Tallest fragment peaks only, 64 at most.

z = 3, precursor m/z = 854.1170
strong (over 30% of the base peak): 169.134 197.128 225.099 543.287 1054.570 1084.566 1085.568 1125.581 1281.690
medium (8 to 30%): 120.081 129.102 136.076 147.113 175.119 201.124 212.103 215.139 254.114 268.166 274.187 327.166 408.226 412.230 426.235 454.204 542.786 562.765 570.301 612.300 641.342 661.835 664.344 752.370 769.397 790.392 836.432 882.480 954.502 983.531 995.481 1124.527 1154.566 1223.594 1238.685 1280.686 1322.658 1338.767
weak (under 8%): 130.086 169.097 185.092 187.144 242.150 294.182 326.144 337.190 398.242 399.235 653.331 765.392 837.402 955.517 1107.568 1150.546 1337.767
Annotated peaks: y1 +K 147.113, y3 +HQ 412.230, y5 +SA 570.301, y6 +A 641.342, y7 +Q 769.397, y8 +L 882.480, y9 +T 983.531, y10 +A 1054.570, y12 +IA 1238.685, y13 +V 1337.767, b2 +SH 225.099, b3 +T 326.144, b4 +Q 454.204, b6 +PI 664.344, b7 +T 765.392, b9 +TE 995.481, b10 +E 1124.527, b10²⁺ 562.765, b11 +V 1223.594, b11²⁺ 612.300, b12 +V 1322.658, b12²⁺ 661.835, y1-H2O 129.102, y1-NH3 130.086, y7-NH3 752.370, y13+i 1338.767
Plausible peptides:
1. SHTQPITTEEVVIAATLQASAHQK [99%]
Modifications: none
Chemical formula: C110H182N32O38
Mass error: -0.0 ppm
Explained intensity: 37%
Precursor neutral mass: 2559.329 Da
Probably co-isolated: ASAPVPVPSGPSEELLR (2+, m/z 853.46): y1 175.119, b4 327.166, b5 426.235, y10 1084.566, y12 1280.686

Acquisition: Experimental condition: strain: H9c2. enzyme=trypsin. The technique used to fragment the peptides was HCD.